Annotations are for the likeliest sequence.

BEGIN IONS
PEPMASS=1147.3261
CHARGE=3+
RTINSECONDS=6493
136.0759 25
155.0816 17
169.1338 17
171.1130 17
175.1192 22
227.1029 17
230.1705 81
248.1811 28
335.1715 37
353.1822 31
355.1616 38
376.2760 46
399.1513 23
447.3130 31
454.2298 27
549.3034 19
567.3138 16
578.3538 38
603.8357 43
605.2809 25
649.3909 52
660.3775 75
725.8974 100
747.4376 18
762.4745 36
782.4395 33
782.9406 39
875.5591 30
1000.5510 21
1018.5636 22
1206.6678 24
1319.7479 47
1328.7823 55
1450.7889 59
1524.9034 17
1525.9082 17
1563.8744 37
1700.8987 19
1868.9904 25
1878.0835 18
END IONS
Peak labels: {"y1 +K[TMT6plex]": 376.28, "y2 +A": 447.31, "y3 +M": 578.35, "y4 +A": 649.39, "y5 +L": 762.47, "y6 +L": 875.56, "y10": 1328.78, "y12 +PV": 1524.90, "b3 +[TMT6plex]-MED": 605.28, "b6 +K[TMT6plex]LM": 1206.67, "b6^2": 603.84, "b7 +L": 1319.75, "b7^2": 660.38, "b8 +M": 1450.79, "b8^2": 725.90, "b9 +I": 1563.87, "b9^2": 782.44, "internal PG": 155.08, "internal PE": 227.10, "internal PGPT": 353.18, "internal PEQ": 355.16, "internal VPEQ": 454.23, "internal PGPTPV": 549.30, "internal PEQVL": 567.31, "whole tag": 230.17, "b9^2+i": 782.94, "y12+i": 1525.91}
Candidate sequences:
  [TMT6plex]-MEDK[TMT6plex]LMLMIPGPTPVPEQVLLAMAK[TMT6plex] (prob. 0.99)
Modifications: a TMT 6/10/11-plex tag on the N-terminus, a TMT 6/10/11-plex tag on K4 and a TMT 6/10/11-plex tag on K25
Molecular formula: C147[13C]12H270N31[15N]3O40S4
Precursor mass error: +6.7 ppm
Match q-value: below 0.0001
From protein: Serine--glyoxylate transaminase (Synpcc7942_0191, Q31RU6)
Stretches of unproven order: M1-D3, K4-M6, P10-T13, P14-V15, P16-V19

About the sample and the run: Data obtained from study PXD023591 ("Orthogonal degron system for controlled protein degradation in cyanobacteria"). The sample analysed here came from Synechococcus elongatus PCC 7942 = FACHB-805. Sample details: strain: PCC 7942; method: TMT labelling, nanoLC-MS/MS Q Exactive HF-X, HCD DDA; mixed conditions: uninduced, 2 h induced, 4 h induced degron system (3 replicates each). Protease used: trypsin.